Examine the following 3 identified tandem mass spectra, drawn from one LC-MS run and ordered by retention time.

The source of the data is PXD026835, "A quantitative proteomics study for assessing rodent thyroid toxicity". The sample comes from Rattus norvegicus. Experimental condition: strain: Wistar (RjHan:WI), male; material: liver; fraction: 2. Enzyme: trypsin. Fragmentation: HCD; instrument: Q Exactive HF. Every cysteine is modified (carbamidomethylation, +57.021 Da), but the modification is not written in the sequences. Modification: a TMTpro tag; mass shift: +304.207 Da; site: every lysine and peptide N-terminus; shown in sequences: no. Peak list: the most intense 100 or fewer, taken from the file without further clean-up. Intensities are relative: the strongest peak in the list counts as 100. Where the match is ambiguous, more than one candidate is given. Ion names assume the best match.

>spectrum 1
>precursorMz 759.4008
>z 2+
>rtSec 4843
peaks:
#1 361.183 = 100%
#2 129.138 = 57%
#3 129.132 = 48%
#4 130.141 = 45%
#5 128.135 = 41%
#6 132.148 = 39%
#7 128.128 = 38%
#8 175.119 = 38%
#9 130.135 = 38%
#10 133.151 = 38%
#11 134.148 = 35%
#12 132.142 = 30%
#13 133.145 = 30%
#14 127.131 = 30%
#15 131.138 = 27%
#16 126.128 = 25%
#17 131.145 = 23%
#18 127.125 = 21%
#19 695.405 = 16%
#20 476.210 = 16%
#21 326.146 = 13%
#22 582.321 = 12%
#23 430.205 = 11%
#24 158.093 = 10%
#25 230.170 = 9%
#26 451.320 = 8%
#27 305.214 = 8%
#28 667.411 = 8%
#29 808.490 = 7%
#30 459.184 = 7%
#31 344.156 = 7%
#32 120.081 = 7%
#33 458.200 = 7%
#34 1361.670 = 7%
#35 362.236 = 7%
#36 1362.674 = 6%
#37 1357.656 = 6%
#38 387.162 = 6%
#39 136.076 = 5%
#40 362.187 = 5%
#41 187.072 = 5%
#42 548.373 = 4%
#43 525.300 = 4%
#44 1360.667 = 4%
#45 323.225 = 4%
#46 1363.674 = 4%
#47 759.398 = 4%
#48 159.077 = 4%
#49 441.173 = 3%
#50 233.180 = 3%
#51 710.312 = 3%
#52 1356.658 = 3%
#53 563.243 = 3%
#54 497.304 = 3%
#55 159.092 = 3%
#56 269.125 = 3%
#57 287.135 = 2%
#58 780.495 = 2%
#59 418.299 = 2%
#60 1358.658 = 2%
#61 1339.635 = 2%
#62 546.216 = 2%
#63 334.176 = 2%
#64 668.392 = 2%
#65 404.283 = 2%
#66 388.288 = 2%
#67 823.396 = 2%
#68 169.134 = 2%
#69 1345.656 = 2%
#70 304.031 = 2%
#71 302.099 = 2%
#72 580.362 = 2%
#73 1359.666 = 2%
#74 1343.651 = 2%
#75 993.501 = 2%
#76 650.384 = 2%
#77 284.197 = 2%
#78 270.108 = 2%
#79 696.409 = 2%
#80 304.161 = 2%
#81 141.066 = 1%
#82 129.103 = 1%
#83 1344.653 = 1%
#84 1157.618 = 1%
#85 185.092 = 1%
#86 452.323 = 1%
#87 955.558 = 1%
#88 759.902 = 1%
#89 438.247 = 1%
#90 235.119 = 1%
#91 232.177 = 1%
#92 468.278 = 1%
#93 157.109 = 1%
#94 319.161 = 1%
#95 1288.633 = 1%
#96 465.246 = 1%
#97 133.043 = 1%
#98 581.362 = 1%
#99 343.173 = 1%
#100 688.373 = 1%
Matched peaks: 120.08 = imm F | 126.13 = reporter ion | 127.13 = reporter ion | 127.13 = reporter ion | 128.13 = reporter ion | 128.14 = reporter ion | 129.13 = reporter ion | 129.14 = reporter ion | 130.14 = reporter ion | 130.14 = reporter ion | 131.14 = reporter ion | 131.15 = reporter ion | 132.14 = reporter ion | 132.15 = reporter ion | 133.15 = reporter ion | 133.15 = reporter ion | 134.15 = reporter ion | 136.08 = imm Y | 157.11 = y1-H2O | 158.09 = y1-NH3 | 159.08 = int(GE-CO) | 175.12 = y1 | 187.07 = int(GE) | 284.20 = int(GLI) | 287.14 = y2-NH3 | 302.10 = int(N[Deamidated]GE) | 304.16 = y2 | 305.21 = intact tag | 334.18 = int(YGL) | 343.17 = y3-H2O | 344.16 = y3-NH3 | 361.18 = y3 | 362.19 = y3 isotope | 362.24 = b1 | 458.20 = y4-H2O | 459.18 = y4-NH3 | 476.21 = y4 | 497.30 = a2 | 525.30 = b2 | 546.22 = y5-NH3 | 563.24 = y5 | 582.32 = b3 | 667.41 = a4 | 695.41 = b4 | 696.41 = b4 isotope | 710.31 = y6 | 759.40 = precursor++ | 759.90 = precursor++ isotope | 780.50 = a5 | 808.49 = b5 | 823.40 = y7 | 955.56 = b6 | 993.50 = y9 | 1157.62 = b8
Proposed peptide: GYGLIFSN[Deamidated]GER, very high, 99%

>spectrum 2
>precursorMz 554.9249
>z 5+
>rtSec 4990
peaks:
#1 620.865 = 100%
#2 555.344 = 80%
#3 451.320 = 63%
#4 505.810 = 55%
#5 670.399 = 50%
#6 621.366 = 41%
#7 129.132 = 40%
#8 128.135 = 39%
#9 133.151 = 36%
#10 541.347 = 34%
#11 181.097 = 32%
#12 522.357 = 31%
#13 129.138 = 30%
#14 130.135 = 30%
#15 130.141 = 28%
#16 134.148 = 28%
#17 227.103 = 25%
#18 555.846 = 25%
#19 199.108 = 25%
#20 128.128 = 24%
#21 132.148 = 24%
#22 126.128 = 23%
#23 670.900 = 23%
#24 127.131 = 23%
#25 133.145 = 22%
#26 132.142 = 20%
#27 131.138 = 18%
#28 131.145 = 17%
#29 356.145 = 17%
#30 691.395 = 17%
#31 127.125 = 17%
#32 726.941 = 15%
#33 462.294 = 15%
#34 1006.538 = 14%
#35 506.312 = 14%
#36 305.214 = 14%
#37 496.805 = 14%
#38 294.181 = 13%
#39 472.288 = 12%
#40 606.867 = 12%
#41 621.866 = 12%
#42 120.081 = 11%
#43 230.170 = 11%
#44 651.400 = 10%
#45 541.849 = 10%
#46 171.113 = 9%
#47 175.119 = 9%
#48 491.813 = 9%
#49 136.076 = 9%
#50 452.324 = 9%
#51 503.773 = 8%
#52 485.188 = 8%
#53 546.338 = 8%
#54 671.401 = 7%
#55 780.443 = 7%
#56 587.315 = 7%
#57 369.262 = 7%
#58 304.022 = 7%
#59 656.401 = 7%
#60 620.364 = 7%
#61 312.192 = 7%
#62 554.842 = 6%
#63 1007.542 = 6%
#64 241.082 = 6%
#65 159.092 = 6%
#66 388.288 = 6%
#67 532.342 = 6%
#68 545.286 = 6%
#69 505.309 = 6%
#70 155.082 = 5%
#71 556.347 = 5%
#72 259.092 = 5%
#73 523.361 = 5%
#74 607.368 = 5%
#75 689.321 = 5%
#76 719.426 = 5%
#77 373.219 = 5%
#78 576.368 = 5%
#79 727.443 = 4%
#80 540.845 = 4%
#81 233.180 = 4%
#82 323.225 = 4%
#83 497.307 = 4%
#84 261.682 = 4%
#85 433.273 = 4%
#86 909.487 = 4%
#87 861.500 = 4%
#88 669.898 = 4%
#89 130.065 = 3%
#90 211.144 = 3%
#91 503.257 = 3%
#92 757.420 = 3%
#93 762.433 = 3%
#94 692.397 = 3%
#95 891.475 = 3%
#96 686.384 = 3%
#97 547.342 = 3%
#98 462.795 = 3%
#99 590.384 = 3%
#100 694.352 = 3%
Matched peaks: 126.13 = reporter ion | 127.13 = reporter ion | 127.13 = reporter ion | 128.13 = reporter ion | 128.14 = reporter ion | 129.13 = reporter ion | 129.14 = reporter ion | 130.14 = reporter ion | 130.14 = reporter ion | 131.14 = reporter ion | 131.15 = reporter ion | 132.14 = reporter ion | 132.15 = reporter ion | 133.15 = reporter ion | 133.15 = reporter ion | 134.15 = reporter ion | 171.11 = int(PT-CO) | 181.10 = int(PT-H2O) | 199.11 = int(PT) | 211.14 = int(LP) | 227.10 = int(PE) | 241.08 = int(EE-H2O) | 259.09 = int(EE) | 261.68 = y2++ | 294.18 = int(LPT-H2O) | 305.21 = intact tag | 312.19 = int(LPT) | 356.15 = int(PEE) | 369.26 = b1++ | 451.32 = y1 | 452.32 = y1 isotope | 462.29 = b3++ | 462.80 = b3++ isotope | 485.19 = int(PEEE) | 496.81 = b4-H2O++ | 497.31 = b4-H2O++ isotope | 503.77 = y6++ | 505.81 = b4++ | 506.31 = b4++ isotope | 522.36 = y2 | 523.36 = y2 isotope | 546.34 = b5-H2O++ | 620.87 = b6++ | 621.37 = b6++ isotope | 621.87 = b6++ 2nd isotope | 651.40 = y3 | 670.40 = b7++ | 670.90 = b7++ isotope | 671.40 = b7++ 2nd isotope | 726.94 = b8++ | 727.44 = b8++ isotope | 762.43 = y4-H2O | 780.44 = y4 | 891.48 = y5-H2O | 909.49 = y5 | 1006.54 = y6 | 1007.54 = y6 isotope
Proposed peptide: KGESVMVLPTLPEEEAK selected as M+1, very high, 99%

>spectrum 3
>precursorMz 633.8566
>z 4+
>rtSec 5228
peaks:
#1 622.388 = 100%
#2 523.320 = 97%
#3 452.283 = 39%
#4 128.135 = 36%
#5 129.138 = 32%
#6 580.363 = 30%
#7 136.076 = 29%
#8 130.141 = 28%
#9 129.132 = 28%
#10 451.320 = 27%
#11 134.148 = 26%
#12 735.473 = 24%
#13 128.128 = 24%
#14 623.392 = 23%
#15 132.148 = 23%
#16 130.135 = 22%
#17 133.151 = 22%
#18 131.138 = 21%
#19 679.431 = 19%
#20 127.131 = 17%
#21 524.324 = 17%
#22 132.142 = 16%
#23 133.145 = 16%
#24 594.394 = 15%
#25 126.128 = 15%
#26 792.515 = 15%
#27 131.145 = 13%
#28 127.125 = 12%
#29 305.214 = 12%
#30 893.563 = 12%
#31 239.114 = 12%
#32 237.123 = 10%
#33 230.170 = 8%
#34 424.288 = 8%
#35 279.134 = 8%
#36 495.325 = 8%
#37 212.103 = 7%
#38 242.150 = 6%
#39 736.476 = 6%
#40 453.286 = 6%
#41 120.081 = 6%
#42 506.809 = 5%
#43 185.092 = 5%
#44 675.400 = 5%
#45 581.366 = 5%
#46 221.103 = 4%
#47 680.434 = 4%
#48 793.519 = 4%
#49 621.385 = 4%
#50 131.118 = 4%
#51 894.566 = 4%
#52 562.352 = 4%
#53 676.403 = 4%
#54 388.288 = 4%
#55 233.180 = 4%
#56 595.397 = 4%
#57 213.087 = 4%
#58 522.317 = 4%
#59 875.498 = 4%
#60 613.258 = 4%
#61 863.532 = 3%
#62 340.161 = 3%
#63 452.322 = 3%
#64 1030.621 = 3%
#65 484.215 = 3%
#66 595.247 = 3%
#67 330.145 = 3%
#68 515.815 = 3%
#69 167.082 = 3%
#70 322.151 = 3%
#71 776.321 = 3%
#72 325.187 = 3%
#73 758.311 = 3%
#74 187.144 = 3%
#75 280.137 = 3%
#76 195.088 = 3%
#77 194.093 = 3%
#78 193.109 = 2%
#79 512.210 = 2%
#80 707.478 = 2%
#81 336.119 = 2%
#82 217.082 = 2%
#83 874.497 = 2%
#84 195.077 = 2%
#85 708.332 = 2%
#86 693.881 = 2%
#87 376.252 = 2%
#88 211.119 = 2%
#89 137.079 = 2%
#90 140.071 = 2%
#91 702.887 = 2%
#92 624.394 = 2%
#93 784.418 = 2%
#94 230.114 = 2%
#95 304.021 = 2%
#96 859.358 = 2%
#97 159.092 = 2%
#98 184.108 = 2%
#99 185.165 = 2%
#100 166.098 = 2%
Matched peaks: 120.08 = imm F | 126.13 = reporter ion | 127.13 = reporter ion | 127.13 = reporter ion | 128.13 = reporter ion | 128.14 = reporter ion | 129.13 = reporter ion | 129.14 = reporter ion | 130.14 = reporter ion | 130.14 = reporter ion | 131.14 = reporter ion | 131.15 = reporter ion | 132.14 = reporter ion | 132.15 = reporter ion | 133.15 = reporter ion | 133.15 = reporter ion | 134.15 = reporter ion | 136.08 = imm Y | 137.08 = imm Y isotope | 211.12 = int(TH-CO) | 212.10 = int(QT-H2O) | 217.08 = int(DT) | 221.10 = int(TH-H2O) | 230.11 = int(QT) | 239.11 = int(TH) | 242.15 = int(LQ) | 305.21 = intact tag | 322.15 = int(TTH-H2O) | 336.12 = int(YGD) | 340.16 = int(TTH) | 424.29 = a1 | 451.32 = y1 | 452.28 = b1 | 452.32 = y1 isotope | 453.29 = b1 isotope | 495.33 = a2 | 506.81 = y6-H2O++ | 515.82 = y6++ | 523.32 = b2 | 524.32 = b2 isotope | 562.35 = y2-H2O | 580.36 = y2 | 581.37 = y2 isotope | 594.39 = a3 | 595.40 = a3 isotope | 622.39 = b3 | 623.39 = b3 isotope | 624.39 = b3 2nd isotope | 679.43 = y3 | 680.43 = y3 isotope | 693.88 = y10-H2O++ | 702.89 = y10++ | 707.48 = a4 | 735.47 = b4 | 736.48 = b4 isotope | 784.42 = y11++ | 792.52 = y4 | 793.52 = y4 isotope | 863.53 = b5 | 893.56 = y5 | 894.57 = y5 isotope | 1030.62 = y6
Proposed peptide: FAVLQTYGDTTHTLVEK selected as M+1, very high, 99%